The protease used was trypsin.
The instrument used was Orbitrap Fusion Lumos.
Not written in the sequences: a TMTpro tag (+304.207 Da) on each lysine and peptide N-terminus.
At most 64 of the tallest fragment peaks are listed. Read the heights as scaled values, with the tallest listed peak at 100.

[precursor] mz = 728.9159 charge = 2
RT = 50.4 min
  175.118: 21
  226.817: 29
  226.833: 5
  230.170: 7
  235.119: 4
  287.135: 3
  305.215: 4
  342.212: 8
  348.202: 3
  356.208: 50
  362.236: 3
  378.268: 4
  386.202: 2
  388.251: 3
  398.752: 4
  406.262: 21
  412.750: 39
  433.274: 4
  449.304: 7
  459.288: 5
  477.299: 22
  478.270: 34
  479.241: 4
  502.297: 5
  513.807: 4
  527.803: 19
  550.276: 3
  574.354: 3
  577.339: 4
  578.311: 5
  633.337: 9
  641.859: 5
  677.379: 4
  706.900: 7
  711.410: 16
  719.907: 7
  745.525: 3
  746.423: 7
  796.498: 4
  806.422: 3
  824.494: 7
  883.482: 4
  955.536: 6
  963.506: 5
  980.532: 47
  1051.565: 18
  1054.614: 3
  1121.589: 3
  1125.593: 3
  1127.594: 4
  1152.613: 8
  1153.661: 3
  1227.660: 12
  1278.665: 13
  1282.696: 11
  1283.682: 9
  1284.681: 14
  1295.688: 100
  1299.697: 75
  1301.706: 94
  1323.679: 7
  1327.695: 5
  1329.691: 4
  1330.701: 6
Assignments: 175.118: y1, 502.297: y4, 633.337: y5, 746.423: y6, 883.482: y7, 980.532: y8, 1051.565: y9, 406.262: b1, 477.299: b2, 574.354: b3, 711.410: b4, 824.494: b5, 412.750: b5 2+, 955.536: b6, 478.270: b6 2+, 1054.614: b7, 527.803: b7 2+, 1153.661: b8, 577.339: b8 2+, 641.859: b9 2+, 287.135: y2-NH3, 386.202: y3-NH3, 963.506: y8-NH3, 459.288: b2-H2O, 378.268: a1, 449.304: a2, 796.498: a5, 719.907: precursor-H2O 2+, 348.202: internal PHI, 479.241: internal PHIM, 578.311: internal PHIMV, 677.379: internal PHIMVV, 305.215: tag ion
Candidate peptides: {"TAPHIMVVER": 0.99}
PTMs: only the fixed ones; Calculated mass: 1455.8193 Da; Order not fixed by the main ion series: none